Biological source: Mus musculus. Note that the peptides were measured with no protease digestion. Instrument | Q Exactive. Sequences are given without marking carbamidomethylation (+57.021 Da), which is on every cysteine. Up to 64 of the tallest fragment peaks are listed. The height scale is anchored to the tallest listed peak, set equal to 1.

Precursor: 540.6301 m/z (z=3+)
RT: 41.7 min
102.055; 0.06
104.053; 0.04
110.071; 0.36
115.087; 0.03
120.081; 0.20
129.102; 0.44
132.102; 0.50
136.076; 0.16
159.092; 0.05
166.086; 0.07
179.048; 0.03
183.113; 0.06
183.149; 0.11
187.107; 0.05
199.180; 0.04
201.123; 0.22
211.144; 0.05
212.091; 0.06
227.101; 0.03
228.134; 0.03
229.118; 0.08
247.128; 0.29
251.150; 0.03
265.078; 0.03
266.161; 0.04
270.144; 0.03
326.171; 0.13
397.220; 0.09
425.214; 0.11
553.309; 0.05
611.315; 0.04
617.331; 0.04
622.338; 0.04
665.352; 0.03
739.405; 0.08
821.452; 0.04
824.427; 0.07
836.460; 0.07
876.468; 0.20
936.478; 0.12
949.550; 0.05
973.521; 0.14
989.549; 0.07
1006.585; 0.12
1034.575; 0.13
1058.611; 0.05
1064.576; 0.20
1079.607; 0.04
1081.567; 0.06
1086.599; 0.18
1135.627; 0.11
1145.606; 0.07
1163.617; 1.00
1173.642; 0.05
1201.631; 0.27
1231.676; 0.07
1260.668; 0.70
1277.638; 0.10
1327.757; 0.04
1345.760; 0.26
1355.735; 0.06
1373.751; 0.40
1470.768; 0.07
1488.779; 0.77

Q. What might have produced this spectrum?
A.
1. SSLHKDRPIEPLDL: very high

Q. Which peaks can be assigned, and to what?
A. b10 (1163.617), b13 (1488.779), b11 (1260.668), y1 (132.102), b12 (1373.751), imm H (110.071), y2 (247.128), a12 (1345.760), int. SL (201.123), int. PLD (326.171), b9 (1034.575), a10 (1135.627), int. PI-CO (183.149), b4 (425.214), a4 (397.220), y2-H2O (229.118), b10-H2O (1145.606), b13-H2O (1470.768), imm E (102.055), b12-H2O (1355.735), int. SL-H2O (183.113), int. PI (211.144), b5 (553.309), int. HK (266.161), int. LH (251.150), b3-H2O (270.144), int. EP (227.101), int. PIEPLD (665.352)

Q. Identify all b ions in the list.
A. b4, b5, b9, b10, b11, b12 and b13.